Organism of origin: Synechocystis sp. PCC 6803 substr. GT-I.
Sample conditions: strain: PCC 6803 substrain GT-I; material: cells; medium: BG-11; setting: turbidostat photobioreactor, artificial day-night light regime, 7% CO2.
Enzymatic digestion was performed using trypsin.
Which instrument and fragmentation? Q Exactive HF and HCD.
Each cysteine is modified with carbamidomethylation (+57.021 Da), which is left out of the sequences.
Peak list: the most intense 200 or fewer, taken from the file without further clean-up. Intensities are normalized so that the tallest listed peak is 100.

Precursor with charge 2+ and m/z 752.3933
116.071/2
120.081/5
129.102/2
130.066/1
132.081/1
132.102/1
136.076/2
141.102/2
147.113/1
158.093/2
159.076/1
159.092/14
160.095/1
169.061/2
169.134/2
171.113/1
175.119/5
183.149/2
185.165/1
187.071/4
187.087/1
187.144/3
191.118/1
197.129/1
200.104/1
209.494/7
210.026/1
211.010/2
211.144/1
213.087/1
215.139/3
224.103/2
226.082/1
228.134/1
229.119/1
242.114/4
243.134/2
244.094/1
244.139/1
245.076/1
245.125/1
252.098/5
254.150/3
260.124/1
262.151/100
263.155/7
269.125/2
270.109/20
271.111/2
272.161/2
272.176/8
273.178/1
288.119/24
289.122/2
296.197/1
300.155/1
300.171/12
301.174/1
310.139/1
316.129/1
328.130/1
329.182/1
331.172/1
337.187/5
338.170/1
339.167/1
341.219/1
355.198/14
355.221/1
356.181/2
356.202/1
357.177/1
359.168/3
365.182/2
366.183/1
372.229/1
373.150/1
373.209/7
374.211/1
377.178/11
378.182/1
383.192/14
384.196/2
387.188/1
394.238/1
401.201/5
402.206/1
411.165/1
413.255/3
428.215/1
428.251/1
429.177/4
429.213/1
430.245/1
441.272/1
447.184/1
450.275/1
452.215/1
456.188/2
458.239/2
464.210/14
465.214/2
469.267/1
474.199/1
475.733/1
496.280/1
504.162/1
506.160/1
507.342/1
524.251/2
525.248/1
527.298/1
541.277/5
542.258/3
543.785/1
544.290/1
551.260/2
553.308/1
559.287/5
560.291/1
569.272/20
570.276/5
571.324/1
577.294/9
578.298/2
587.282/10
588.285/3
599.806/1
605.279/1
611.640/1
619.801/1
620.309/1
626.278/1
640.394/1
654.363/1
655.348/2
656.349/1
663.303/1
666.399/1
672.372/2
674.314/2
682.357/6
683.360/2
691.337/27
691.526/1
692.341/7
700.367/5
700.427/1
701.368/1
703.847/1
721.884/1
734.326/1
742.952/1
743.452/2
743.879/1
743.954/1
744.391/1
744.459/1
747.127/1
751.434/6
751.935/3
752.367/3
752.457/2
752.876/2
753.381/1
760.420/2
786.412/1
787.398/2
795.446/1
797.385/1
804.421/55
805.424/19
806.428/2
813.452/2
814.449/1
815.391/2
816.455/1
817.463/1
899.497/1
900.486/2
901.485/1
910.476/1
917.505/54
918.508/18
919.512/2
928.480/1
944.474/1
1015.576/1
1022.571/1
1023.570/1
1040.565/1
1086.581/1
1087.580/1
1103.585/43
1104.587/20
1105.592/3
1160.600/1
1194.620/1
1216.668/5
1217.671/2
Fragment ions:
262.151 → y2
804.421 → y7
917.505 → y8
1103.585 → y9
691.337 → y6
288.119 → b3
1104.587 → y9 isotope
569.272 → b5-H2O
270.109 → b3-H2O
805.424 → y7 isotope
918.508 → y8 isotope
159.092 → imm(W)
383.192 → b4-H2O
464.210 → y4
300.171 → int(LW)
377.178 → y3
587.282 → b5
577.294 → y5
272.176 → int(LW-CO)
373.209 → a4
692.341 → y6 isotope
263.155 → y2 isotope
682.357 → b6-H2O
401.201 → b4
700.367 → b6
559.287 → y5-H2O
175.119 → y1
570.276 → b5-H2O isotope
1216.668 → y10
187.071 → b2
187.144 → int(TL-CO)
1105.592 → y9 2nd isotope
215.139 → int(TL)
359.168 → y3-H2O
588.285 → b5 isotope
254.150 → int(GTL-H2O)
413.255 → int(LWI)
169.061 → b2-H2O
289.122 → b3 isotope
384.196 → b4-H2O isotope
1217.671 → y10 isotope
458.239 → int(GTLW)
672.372 → a6
900.486 → y8-NH3
272.161 → int(GTL)
919.512 → y8 2nd isotope
158.093 → y1-NH3
465.214 → y4 isotope
683.360 → b6-H2O isotope
787.398 → y7-NH3
806.428 → y7 2nd isotope
813.452 → b7
674.314 → y6-NH3
271.111 → b3-H2O isotope
578.298 → y5 isotope
260.124 → a3
301.174 → int(LW) isotope
899.497 → y8-H2O
341.219 → int(ILN)
197.129 → int(TL-H2O)
273.178 → int(LW-CO) isotope
402.206 → b4 isotope
901.485 → y8-NH3 isotope
814.449 → b7 isotope
244.139 → y2-H2O
447.184 → y4-NH3
795.446 → b7-H2O
560.291 → y5-H2O isotope
701.368 → b6 isotope
228.134 → int(LN)
910.476 → b8-NH3
159.076 → a2
245.125 → y2-NH3
543.785 → y9-NH3^2+
160.095 → imm(W) isotope
1022.571 → b9-H2O
743.879 → p-NH3^2+
786.412 → y7-H2O
527.298 → int(WILN)
428.251 → int(LNLS)
378.182 → y3 isotope
374.211 → a4 isotope
1023.570 → b9-H2O isotope
544.290 → y9-NH3^2+ isotope
Proposed sequence: EGTLWILNLSN(deam)SR
Chance of being right: 99%
Chemical formula: C66H106N18O22; Precursor error: -0.6 ppm; Intensity explained: 80%; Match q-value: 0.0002; Source protein: Slr1301 protein (slr1301, P72839); Species: Synechocystis sp.; Measured neutral mass: 1502.772 Da; Order not shown by the fragments: E1-G2